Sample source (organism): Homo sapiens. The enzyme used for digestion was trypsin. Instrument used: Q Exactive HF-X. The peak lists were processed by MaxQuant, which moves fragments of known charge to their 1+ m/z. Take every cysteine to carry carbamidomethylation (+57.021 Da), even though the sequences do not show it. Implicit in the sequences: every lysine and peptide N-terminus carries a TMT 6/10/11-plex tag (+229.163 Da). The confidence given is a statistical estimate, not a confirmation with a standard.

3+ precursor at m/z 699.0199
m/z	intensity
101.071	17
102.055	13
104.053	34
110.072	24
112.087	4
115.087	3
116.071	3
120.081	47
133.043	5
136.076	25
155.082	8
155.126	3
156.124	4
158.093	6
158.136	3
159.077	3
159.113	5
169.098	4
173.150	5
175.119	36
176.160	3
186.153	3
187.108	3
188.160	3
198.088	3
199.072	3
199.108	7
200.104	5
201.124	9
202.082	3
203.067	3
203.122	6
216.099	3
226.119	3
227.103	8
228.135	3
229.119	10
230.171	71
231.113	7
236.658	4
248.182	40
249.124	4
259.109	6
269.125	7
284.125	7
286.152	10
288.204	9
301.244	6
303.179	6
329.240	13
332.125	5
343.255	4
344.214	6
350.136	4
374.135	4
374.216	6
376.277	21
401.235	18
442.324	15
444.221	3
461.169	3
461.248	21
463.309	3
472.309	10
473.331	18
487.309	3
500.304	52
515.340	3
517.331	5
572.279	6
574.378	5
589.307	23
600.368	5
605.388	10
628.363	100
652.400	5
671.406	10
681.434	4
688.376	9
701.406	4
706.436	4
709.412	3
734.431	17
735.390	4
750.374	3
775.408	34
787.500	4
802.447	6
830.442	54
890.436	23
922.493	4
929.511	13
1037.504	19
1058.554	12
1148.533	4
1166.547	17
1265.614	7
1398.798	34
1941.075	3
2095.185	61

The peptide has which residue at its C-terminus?
R, that is, arginine.

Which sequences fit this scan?
NGVQAMVEFDSVQSAQR
Confidence in the match: 0.99
Next best: none close

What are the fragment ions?
175.119 y1; 303.179 y2; 374.216 y3; 461.248 y4; 589.307 y5; 688.376 y6; 775.408 y7; 890.436 y8; 1037.504 y9; 1166.547 y10; 1265.614 y11; 344.214 b1; 401.235 b2; 500.304 b3; 628.363 b4; 830.442 b6; 929.511 b7; 1058.554 b8; 158.093 y1-NH3; 286.152 y2-NH3; 444.221 y4-NH3; 572.279 y5-NH3; 1148.533 y10-H2O; 472.309 a3; 600.368 a4; 802.447 a6; 159.077 int SA; 159.113 int SV-CO; 169.098 int SV-H2O; 187.108 int SV; 198.088 int QS-H2O; 200.104 int QA; 201.124 int VE-CO; 203.067 int DS; 216.099 int QS; 228.135 int VQ; 229.119 int VE; 332.125 int FDS-H2O; 350.136 int FDS; 101.071 imm. Q; 102.055 imm. E; 104.053 imm. M; 112.087 imm. R-NH3; 120.081 imm. F; 230.171 whole tag

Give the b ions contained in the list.
b1, b2, b3, b4, b6, b7 and b8.

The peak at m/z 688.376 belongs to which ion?
Ion y6 is the peak at m/z 688.376: the last 6 residues (VQSAQR), charge 1+.

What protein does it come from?
Heterogeneous nuclear ribonucleoprotein L (HNRNPL, P14866), residues 230 to 246.

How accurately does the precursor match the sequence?
theoretical_mz=699.0195; error=+0.6 ppm.